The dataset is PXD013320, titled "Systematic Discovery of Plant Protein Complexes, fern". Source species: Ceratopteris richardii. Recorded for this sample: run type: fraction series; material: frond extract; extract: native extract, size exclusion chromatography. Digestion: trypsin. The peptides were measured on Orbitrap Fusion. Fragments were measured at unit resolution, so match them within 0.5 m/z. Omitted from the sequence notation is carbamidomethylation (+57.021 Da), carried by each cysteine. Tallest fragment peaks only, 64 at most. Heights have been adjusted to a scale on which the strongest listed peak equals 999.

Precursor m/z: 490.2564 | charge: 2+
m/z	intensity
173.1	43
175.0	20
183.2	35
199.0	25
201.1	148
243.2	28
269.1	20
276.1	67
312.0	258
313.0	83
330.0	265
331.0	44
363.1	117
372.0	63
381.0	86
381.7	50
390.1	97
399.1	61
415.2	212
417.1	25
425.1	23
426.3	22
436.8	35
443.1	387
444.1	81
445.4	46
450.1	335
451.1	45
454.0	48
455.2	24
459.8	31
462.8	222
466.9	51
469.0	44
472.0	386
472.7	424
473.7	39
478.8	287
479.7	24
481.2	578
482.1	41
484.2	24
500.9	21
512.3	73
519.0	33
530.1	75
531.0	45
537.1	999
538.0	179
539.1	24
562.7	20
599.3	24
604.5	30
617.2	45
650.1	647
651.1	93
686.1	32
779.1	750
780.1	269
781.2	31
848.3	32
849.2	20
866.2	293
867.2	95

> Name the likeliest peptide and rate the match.
ISEISSSTR
Posterior probability: 99%

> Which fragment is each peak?
  173.1 a2
  175.0 y1
  201.1 b2
  276.1 y2
  312.0 b3-H2O
  330.0 b3
  363.1 y3
  381.0 y7-H2O²⁺
  390.1 y7²⁺
  443.1 b4
  444.1 b4 M+1
  450.1 y4
  451.1 y4 M+1
  481.2 parent-H2O²⁺
  519.0 y5-H2O
  530.1 b5
  537.1 y5
  538.0 y5 M+1
  617.2 b6
  650.1 y6
  651.1 y6 M+1
  686.1 b7-H2O
  779.1 y7
  780.1 y7 M+1
  848.3 y8-H2O
  866.2 y8
  867.2 y8 M+1

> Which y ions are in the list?
y1, y2, y3, y4, y5, y6, y7 and y8.